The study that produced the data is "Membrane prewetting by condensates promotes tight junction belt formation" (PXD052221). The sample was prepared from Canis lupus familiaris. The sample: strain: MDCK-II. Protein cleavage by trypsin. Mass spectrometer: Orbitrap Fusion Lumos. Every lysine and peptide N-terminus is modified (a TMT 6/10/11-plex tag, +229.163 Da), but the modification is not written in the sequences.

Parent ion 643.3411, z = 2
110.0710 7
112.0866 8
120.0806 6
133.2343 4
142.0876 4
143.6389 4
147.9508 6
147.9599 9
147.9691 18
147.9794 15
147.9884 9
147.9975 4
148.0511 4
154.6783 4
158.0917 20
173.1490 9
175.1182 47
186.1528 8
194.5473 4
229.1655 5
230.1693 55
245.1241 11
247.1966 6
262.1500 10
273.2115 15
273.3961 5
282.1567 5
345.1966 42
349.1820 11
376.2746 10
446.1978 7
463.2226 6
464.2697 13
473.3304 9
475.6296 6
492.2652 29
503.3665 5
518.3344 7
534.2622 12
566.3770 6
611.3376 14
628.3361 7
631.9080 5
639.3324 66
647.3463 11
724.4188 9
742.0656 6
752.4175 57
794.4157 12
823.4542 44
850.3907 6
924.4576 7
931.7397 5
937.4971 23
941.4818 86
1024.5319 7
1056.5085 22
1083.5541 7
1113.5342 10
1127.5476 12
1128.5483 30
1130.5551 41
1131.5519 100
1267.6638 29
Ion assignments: {"175.1182": "y1+ +R", "262.1500": "y2+ +S", "349.1820": "y3+ +S", "463.2226": "y4+ +N", "534.2622": "y5+ +A", "647.3463": "y6+ +L", "794.4157": "y7+ +F", "941.4818": "y8+ +F", "345.1966": "b1+ +D", "492.2652": "b2+ +F", "639.3324": "b3+ +F", "752.4175": "b4+ +L", "823.4542": "b5+ +A", "937.4971": "b6+ +N", "1024.5319": "b7+ +S", "158.0917": "y1-NH3+", "245.1241": "y2-NH3+", "446.1978": "y4-NH3+", "924.4576": "y8-NH3+", "464.2697": "a2+", "611.3376": "a3+", "724.4188": "a4+", "112.0866": "immonium R-NH3", "120.0806": "immonium F", "230.1693": "tag ion"}
Best match: DFFLANSSR (very high)
Mods: only the fixed ones
Bond coverage: 8 of 8
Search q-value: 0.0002
Protein match: Calpain-1 catalytic subunit (CAPN1, A0A8C0MRY6)
Residues: 464-472
Protein's organism: Canis lupus